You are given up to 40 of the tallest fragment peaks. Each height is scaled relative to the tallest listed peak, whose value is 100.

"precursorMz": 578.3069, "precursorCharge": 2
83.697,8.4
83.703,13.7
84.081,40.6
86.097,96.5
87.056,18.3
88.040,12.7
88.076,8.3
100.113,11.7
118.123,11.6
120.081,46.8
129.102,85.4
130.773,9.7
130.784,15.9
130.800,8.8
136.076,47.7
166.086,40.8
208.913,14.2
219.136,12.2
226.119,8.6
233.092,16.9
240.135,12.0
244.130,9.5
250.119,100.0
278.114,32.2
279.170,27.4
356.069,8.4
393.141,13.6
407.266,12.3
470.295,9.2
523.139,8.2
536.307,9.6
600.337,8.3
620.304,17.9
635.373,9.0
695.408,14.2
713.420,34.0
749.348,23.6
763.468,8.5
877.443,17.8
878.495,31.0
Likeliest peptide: NYDKVEKLF [99%]
Molecular formula: C54H82N12O16; Cleavages seen: 7 of 8; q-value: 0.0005; Order not fixed by the main ion series: N1-Y2
Peak labels:
- a2, 250.119
- immonium L/I, 86.097
- immonium Y, 136.076
- immonium F, 120.081
- y1, 166.086
- immonium K-17, 84.081
- b2, 278.114
- y7, 878.495
- y2, 279.170
- b6, 749.348
- a1, 87.056
- b5, 620.304
- b7, 877.443
- b3, 393.141
- immonium D, 88.040
- y3, 407.266
- y4, 536.307
- int. DK, 244.130
- int. VEKL, 470.295
- y5, 635.373
- y6, 763.468

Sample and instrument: The material is from Homo sapiens. Sample details: material: leukemic blasts; clinical group: acute myeloid leukemia; extract: MHC class I peptides. Enzyme field: none; sample not digested. MS/MS acquired on Q Exactive HF.